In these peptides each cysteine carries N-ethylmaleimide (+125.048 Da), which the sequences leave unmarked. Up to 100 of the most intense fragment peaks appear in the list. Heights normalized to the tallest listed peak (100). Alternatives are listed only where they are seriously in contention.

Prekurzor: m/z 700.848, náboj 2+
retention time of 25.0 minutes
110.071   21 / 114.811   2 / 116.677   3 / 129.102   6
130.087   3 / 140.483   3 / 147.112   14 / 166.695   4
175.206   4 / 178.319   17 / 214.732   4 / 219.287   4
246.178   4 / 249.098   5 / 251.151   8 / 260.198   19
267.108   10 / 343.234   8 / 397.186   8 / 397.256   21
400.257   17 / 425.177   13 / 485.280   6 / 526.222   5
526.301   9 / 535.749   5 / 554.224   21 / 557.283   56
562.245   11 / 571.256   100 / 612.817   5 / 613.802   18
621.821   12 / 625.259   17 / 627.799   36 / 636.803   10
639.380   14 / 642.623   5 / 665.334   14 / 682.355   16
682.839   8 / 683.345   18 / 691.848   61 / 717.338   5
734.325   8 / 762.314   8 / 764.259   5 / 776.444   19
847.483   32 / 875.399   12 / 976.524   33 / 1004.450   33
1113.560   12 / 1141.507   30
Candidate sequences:
1. ASEHEAHLEHIK | 99%
Modifications: none; Chemical formula: C60H93N19O20; Calculated monoisotopic mass: 1399.6844 Da; Peptide ends: one end was not made by the enzyme; Order not fixed by the main ion series: E3-H4
Fragment annotation:
imm. H	110.07
y1-H2O	129.10
y1-NH3	130.09
y1	147.11
int. EH-H2O	249.10
int. HL	251.15
y2	260.20
int. EH	267.11
a4	397.19
y3	397.26
b4	425.18
y4	526.30
b5	554.22
b10-H2O++	562.25
b10++	571.26
y10-H2O++	612.82
y10++	621.82
b6	625.26
b11++	627.80
y5	639.38
y11++	665.33
parent-H2O++	691.85
a7	734.33
b7	762.31
y6	776.44
y7	847.48
b8	875.40
y8	976.52
b9	1004.45
b10	1141.51

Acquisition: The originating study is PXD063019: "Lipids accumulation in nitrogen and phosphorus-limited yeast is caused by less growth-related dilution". Species listed for the study: Yarrowia lipolytica and Rhodotorula toruloides. The sample: strain: IFO0880; material: cells; method: label-free data-dependent acquisition, Orbitrap Fusion Lumos. Cleavage enzyme: trypsin. The fragmentation method was HCD.